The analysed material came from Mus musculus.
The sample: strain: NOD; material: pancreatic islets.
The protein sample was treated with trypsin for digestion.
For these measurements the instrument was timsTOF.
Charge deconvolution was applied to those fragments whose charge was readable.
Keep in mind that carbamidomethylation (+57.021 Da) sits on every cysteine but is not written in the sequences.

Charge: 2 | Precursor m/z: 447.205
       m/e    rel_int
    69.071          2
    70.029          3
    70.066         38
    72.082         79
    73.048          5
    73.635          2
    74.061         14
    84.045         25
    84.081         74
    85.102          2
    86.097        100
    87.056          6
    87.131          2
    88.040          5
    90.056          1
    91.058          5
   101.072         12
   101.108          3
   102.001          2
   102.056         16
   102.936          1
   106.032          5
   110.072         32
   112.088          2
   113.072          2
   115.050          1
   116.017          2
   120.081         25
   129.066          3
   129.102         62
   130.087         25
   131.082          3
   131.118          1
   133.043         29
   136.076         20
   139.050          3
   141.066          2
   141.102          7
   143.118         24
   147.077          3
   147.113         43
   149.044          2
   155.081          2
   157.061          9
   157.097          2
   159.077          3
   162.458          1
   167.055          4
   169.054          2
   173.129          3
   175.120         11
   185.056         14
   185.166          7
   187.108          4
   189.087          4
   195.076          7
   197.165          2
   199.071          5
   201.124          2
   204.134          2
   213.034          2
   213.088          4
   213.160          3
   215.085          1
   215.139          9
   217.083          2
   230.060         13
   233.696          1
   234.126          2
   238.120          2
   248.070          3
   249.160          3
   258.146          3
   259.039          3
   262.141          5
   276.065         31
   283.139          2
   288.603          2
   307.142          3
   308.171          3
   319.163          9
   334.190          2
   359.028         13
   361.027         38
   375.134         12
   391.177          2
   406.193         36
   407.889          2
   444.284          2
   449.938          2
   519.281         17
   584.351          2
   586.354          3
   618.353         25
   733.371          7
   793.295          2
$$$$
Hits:
  CDVISGDK: 0.99
Molecular formula: C35H60N10O15S
Share of listed intensity explained: 56%
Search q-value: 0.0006
Peptide ends: one end was not made by the enzyme
Order not fixed by the main ion series: none
Labelled peaks: imm. L/I (86.097), imm. V (72.082), imm. K-NH3 (84.081), y1-H2O (129.102), y1 (147.113), y4 (406.193), b2 (276.065), a1 (133.043), y6 (618.353), y1-NH3 (130.087), y5 (519.281), b3 (375.134), y3 (319.163), internal-VI-CO (185.166), y7 (733.371), y2 (262.141), imm. D (88.040), internal-VI (213.160), internal-ISG (258.146), imm. K (101.108), a2 (248.070), internal-IS-CO (173.129), internal-IS (201.124)